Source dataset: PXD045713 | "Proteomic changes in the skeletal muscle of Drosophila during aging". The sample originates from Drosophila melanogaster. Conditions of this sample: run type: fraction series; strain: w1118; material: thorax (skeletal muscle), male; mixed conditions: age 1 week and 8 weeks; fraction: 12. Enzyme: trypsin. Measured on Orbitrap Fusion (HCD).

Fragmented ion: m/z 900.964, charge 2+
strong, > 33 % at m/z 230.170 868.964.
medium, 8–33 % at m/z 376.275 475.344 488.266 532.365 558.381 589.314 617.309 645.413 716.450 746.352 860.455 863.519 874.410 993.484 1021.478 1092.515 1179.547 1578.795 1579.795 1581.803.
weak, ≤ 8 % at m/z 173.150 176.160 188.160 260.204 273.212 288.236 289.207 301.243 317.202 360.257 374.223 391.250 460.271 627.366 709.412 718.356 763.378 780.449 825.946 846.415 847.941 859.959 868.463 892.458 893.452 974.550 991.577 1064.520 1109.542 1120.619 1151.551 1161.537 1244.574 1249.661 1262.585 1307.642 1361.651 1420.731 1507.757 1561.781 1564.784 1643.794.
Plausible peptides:
* (+229.16)-SGNEEQFASM(+15.99)VK(+229.16)	99%
Mods: a TMT 6/10/11-plex tag on the N-terminus, oxidation on M10 and a TMT 6/10/11-plex tag on K12 | Elemental formula: C71[13C]8H127N17[15N]2O26S | Monoisotopic mass: 1799.9129 Da | Intensity explained: 77% | Cleavages seen: 11 of 11 | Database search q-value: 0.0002
Labelled peaks:
* 230.170 = cleaved tag
* 289.207 = a1
* 317.202 = b1
* 374.223 = b2
* 376.275 = y1
* 460.271 = a3
* 475.344 = y2
* 488.266 = b3
* 558.381 = y3-64
* 589.314 = a4
* 617.309 = b4
* 645.413 = y4-64
* 709.412 = y4
* 716.450 = y5-64
* 718.356 = a5
* 746.352 = b5
* 780.449 = y5
* 846.415 = a6
* 863.519 = y6-64
* 868.964 = precursor-64^2
* 874.410 = b6
* 892.458 = precursor-17^2
* 991.577 = y7-64
* 993.484 = a7
* 1021.478 = b7
* 1064.520 = a8
* 1092.515 = b8
* 1120.619 = y8-64
* 1151.551 = a9
* 1161.537 = b9-18
* 1179.547 = b9
* 1249.661 = y9-64
* 1262.585 = b10-64
* 1361.651 = b11-64
* 1420.731 = y11-64